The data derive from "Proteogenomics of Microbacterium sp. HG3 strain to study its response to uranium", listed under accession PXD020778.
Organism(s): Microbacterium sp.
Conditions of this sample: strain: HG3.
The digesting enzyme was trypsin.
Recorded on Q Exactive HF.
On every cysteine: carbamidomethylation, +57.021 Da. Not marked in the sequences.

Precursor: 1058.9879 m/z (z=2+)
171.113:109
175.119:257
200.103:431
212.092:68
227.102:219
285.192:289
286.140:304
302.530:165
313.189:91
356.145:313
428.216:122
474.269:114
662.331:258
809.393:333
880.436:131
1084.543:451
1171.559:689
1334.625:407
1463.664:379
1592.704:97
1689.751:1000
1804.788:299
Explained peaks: 171.113 is int GI; 175.119 is y1; 200.103 is b3; 227.102 is int PE; 285.192 is a4; 286.140 is int GID; 313.189 is b4; 356.145 is int PEE; 428.216 is b5; 474.269 is y4; 662.331 is y6; 809.393 is y7; 880.436 is y8; 1171.559 is y11; 1334.625 is y12; 1463.664 is y13; 1592.704 is y14; 1689.751 is y15; 1804.788 is y16
Matches:
* AAGIDPEEYSGFAFGMGIER, probability 0.99
PTMs: none; Formula: C94H137N23O31S; Monoisotopic mass: 2115.9572 Da; Precursor mass error: +1.9 ppm; Matched intensity: 90%; From protein: Phenylalanine--tRNA ligase alpha subunit (pheS, A0A147F447); Location: 298-317; Residues the ladder does not order: A1-G3, S10-F12, G15-M16, G17-E19